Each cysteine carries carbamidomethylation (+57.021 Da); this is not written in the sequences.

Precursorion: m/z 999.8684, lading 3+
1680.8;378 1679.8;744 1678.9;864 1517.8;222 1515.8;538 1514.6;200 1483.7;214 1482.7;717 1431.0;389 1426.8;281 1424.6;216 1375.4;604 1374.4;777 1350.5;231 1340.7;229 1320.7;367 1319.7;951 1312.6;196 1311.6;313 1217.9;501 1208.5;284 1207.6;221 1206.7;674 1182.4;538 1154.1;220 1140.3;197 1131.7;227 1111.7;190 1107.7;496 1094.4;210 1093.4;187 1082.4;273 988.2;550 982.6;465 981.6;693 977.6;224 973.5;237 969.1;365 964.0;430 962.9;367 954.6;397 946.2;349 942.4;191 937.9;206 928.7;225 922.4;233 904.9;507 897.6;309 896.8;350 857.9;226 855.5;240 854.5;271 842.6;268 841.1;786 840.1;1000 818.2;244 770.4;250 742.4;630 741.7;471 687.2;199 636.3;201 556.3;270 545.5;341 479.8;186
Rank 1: HIAELAGNSTLVLPVPAFNVINGGSHAGNK (confidence 0.90)
Modified residues: none; Mass error: +0.1 ppm; Bond coverage: 13 of 29; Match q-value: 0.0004; From protein: phosphopyruvate hydratase (KP509_31G055000, A0A8T2QYW8); Neutral mass: 2996.583 Da; Order taken from the database: A3-L5, N8-L11, P14-V15, P16-A17, F18-N19, I21-A27, G28-K30
Annotation: y10 954.6, y15 1482.7, y15(2+) 741.7, y17 1678.9, y17(2+) 840.1, y18(2+) 896.8, y19(2+) 946.2, y23(2+) 1154.1, y24(2+) 1182.4, y25(2+) 1217.9, y28(2+) 1374.4, y29(2+) 1431.0, b11 1107.7, b12 1206.7, b13 1319.7, b15 1515.8, b17(2+) 842.6, b19(2+) 973.5, b27(2+) 1340.7, b10-17 977.6, b12 13C 1207.6, b13 13C 1320.7, y15 13C 1483.7, y17 13C 1679.8

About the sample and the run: The sample was taken from Ceratopteris richardii. Sample details: run type: fraction series; material: frond extract; extract: native extract, size exclusion chromatography. Peptides were produced with trypsin as the protease. MS used: Orbitrap Fusion. Fragments were measured at unit resolution, so match them within 0.5 m/z.